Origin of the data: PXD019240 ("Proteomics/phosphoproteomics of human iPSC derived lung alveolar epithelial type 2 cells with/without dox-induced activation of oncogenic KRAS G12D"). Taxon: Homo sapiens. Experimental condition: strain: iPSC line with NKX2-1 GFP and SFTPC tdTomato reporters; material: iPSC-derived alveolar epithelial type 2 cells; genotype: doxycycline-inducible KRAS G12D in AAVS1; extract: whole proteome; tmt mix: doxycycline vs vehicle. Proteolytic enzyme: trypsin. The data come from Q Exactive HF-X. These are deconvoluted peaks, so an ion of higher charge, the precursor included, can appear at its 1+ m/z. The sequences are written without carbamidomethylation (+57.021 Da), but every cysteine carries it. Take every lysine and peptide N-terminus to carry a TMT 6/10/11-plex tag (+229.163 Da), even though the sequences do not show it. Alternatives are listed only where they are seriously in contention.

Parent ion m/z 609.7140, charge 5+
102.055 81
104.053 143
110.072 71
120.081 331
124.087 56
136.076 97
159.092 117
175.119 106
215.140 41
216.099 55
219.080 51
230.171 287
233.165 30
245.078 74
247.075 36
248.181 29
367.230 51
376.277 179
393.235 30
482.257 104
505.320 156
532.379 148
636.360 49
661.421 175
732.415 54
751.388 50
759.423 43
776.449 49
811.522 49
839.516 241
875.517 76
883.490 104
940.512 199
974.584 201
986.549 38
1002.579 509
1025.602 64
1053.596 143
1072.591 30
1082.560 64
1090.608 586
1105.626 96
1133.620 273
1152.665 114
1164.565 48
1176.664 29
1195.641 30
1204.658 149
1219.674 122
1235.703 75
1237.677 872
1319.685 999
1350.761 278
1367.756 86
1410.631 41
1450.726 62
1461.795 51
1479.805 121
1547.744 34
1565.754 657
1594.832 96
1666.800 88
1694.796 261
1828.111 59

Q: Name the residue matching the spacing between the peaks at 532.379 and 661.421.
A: Gap 129.042: glutamate (E), residue mass 129.043.

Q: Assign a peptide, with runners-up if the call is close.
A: HDKYMADMDELFSQVDEKR
Assignment confidence: secure
Other contenders: none

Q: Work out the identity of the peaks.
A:
imm E 102.06
imm M 104.05
imm H 110.07
imm F 120.08
imm Y 136.08
y1 175.12
internal SQ 216.10
internal DM-CO 219.08
cleaved tag 230.17
internal DE 245.08
internal DM 247.08
b1 367.23
b2 482.26
y2 532.38
internal DKY 636.36
y3 661.42
y4-NH3 759.42
y4 776.45
a3 811.52
b3 839.52
y5 875.52
a4 974.58
y6-NH3 986.55
b4 1002.58
y7-H2O 1072.59
y7 1090.61
a5 1105.63
b5 1133.62
a6 1176.66
b6 1204.66
y8-H2O 1219.67
y8 1237.68
b7 1319.69
y9 1350.76
b8 1450.73
y10-H2O 1461.80
y10 1479.81
b9-H2O 1547.74
b9 1565.75
y11 1594.83
a10 1666.80
b10 1694.80

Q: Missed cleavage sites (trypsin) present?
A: After K3 and K18; 2 in total.